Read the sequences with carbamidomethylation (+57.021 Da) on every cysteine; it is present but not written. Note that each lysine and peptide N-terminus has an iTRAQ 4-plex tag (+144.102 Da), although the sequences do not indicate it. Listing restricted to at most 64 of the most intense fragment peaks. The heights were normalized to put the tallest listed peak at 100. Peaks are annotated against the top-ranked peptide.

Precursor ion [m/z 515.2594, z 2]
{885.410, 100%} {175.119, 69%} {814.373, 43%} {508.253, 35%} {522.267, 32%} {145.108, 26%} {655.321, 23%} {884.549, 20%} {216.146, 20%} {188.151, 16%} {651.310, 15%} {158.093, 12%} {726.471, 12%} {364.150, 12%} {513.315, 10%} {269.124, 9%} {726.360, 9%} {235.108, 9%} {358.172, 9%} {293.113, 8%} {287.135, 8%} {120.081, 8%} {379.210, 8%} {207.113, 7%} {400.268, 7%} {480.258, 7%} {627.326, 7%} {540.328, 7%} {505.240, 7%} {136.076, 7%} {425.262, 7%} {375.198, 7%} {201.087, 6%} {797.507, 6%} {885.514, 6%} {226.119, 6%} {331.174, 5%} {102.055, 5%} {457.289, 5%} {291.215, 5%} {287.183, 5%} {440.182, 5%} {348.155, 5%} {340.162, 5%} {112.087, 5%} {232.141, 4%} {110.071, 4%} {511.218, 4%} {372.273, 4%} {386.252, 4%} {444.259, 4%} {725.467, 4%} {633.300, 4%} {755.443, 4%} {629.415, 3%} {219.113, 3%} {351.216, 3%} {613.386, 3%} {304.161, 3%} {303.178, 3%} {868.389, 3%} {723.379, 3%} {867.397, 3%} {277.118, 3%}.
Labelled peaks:
- y(1) +R, 175.12
- y(2) +E, 304.16
- y(3) +A, 375.20
- y(4) +F, 522.27
- y(5) +E, 651.31
- y(6) +Y, 814.37
- b(1) +A, 216.15
- b(2) +Y, 379.21
- b(3) +E, 508.25
- b(4) +F, 655.32
- b(5) +A, 726.36
- y(1)-NH3, 158.09
- y(2)-NH3, 287.14
- y(3)-NH3, 358.17
- y(4)-NH3, 505.24
- y(5)-H2O, 633.30
- a(1), 188.15
- a(2), 351.22
- a(3), 480.26
- a(4), 627.33
- AE internal, 201.09
- FA internal, 219.11
- EF internal, 277.12
- YE internal, 293.11
- EFA internal, 348.16
- YEF internal, 440.18
- YEFA internal, 511.22
- Imm-E, 102.06
- Imm-R-NH3, 112.09
- Imm-F, 120.08
- Imm-Y, 136.08
- cleaved tag, 145.11
Plausible peptides:
* AYEFAER (almost certain, 99%)
PTMs: only the fixed ones; Chemical formula: C44[13C]3H68N11[15N]O14; Precursor error: -0.6 ppm; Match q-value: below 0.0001; Precursor neutral mass: 1028.504 Da; Residues whose order the peaks leave open: none

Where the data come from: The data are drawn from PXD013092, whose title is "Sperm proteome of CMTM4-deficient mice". Derived from Mus musculus. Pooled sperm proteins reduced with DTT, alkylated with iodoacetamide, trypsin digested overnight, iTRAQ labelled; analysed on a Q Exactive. Conditions of this sample: material: sperm; itraq mix: Cmtm4 knockout and wild type. Proteolysis was carried out with trypsin. Acquired on Q Exactive.